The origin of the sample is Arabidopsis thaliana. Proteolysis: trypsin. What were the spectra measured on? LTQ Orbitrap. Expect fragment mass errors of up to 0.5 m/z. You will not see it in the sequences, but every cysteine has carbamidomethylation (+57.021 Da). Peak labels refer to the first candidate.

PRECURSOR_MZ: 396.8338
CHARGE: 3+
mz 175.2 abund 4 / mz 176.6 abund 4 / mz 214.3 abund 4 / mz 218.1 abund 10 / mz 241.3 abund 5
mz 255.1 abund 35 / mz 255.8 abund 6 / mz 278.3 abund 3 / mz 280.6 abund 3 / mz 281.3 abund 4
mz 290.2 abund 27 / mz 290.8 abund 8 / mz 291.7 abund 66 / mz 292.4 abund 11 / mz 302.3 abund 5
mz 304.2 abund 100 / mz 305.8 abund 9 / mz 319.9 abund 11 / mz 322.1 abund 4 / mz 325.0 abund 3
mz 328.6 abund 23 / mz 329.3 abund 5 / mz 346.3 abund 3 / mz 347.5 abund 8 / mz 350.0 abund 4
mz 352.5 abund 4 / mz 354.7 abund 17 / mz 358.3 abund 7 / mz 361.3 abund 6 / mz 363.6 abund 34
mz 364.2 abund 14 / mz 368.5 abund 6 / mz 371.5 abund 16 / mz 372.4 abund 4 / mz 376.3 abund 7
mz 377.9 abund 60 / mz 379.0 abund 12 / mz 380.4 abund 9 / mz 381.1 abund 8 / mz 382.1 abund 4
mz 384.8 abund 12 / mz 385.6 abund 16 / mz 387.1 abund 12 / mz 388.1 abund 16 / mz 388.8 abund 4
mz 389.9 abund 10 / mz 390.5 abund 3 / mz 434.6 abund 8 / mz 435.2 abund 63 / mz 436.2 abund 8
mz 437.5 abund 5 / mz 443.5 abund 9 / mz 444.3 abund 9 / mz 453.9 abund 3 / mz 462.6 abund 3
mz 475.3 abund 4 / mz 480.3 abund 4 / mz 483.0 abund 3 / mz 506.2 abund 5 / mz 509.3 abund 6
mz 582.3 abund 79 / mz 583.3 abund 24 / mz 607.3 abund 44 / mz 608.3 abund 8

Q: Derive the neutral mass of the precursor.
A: In daltons, 1187.480, from (m/z − 1.00728) × 3.

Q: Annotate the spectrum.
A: 175.2 = y1; 214.3 = b2; 255.1 = b5-H3PO4²⁺; 291.7 = y4²⁺; 304.2 = y2; 328.6 = b6-H3PO4²⁺; 377.9 = b6²⁺; 381.1 = b3; 435.2 = y3; 436.2 = y3 13C; 443.5 = b7²⁺; 509.3 = b5-H3PO4; 582.3 = y4; 583.3 = y4 13C; 607.3 = b5; 608.3 = b5 13C

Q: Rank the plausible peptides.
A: GRS[+79.9663]PEFMER, probability 99%